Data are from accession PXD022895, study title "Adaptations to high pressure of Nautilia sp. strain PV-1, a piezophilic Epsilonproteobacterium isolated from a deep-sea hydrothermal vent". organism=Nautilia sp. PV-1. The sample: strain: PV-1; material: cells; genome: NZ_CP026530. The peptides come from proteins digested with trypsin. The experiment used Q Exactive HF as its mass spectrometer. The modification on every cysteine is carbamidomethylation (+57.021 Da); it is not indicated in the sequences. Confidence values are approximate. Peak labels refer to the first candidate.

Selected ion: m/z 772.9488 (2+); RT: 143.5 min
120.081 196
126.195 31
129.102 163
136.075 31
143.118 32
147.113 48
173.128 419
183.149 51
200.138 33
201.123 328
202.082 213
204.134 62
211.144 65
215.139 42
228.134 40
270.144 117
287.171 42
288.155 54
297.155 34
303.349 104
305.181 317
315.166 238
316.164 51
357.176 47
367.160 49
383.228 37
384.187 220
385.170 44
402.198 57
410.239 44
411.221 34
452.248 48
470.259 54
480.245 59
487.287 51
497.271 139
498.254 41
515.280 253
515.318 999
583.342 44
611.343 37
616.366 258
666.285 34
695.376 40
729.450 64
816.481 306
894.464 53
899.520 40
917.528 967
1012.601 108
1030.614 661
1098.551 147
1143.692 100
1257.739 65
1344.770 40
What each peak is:
  129.102 y1-H2O
  147.113 y1
  173.128 a2
  183.149 PI-CO internal
  200.138 NL-CO internal
  201.123 b2
  202.082 SN internal
  204.134 y2
  211.144 PI internal
  215.139 LT internal
  228.134 NL internal
  270.144 b3-H2O
  287.171 y3-H2O
  288.155 b3
  297.155 LSN-H2O internal
  305.181 y3
  315.166 LSN internal
  384.187 b4-H2O
  385.170 b4-NH3
  402.198 b4
  487.287 a5
  497.271 b5-H2O
  498.254 b5-NH3
  515.280 b5
  515.318 y5
  611.343 b6-NH3
  616.366 y6
  729.450 y7
  816.481 y8
  899.520 y9-H2O
  917.528 y9
  1012.601 y10-H2O
  1030.614 y10
  1143.692 y11
  1257.739 y12
  1344.770 y13
Best match: SLSNLLTSLTPITGK (0.99)
Theoretical neutral mass: 1543.8821 Da
Matched intensity: 86%
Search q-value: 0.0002
Protein: Sensory/regulatory protein RpfC (NAMH_1274, B9L5M9)
Protein positions: 341-355
Measured neutral mass: 1543.883 Da